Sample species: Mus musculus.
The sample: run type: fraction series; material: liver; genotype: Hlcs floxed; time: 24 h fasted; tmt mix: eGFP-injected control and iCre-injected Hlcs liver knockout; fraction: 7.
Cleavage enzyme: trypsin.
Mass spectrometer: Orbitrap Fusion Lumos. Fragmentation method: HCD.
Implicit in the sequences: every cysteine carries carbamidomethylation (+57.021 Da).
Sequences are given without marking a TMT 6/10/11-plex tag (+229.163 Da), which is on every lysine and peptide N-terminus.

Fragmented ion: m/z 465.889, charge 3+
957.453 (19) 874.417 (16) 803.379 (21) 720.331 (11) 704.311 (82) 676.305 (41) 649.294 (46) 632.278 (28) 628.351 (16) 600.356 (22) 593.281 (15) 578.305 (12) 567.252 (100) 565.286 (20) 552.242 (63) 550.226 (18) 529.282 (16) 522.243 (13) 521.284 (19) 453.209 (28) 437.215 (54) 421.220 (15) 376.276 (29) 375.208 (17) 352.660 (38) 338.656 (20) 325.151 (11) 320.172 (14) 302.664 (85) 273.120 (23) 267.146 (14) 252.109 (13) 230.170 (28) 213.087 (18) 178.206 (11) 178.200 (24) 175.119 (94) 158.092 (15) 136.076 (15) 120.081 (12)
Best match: EM(diox)AVHNYDR
Est. probability: 90%
Runners-up: none close
PTMs: dioxidation on M2
Formula: C55[13C]4H91N16[15N]O20S
Theoretical neutral mass: 1394.6452 Da
Intensity explained: 46%
Bonds covered: 6 of 8
Organism: Mus musculus
Peak labels: immonium Y (136.076), y1-NH3 (158.092), y1 (175.119), cleaved tag (230.170), HN internal (252.109), y2-NH3 (273.120), y5++ (352.660), y3 (453.209), b2 (522.243), y4-NH3 (550.226), a3 (565.286), y4 (567.252), b3 (593.281), y5 (704.311), y6 (803.379), y7 (874.417)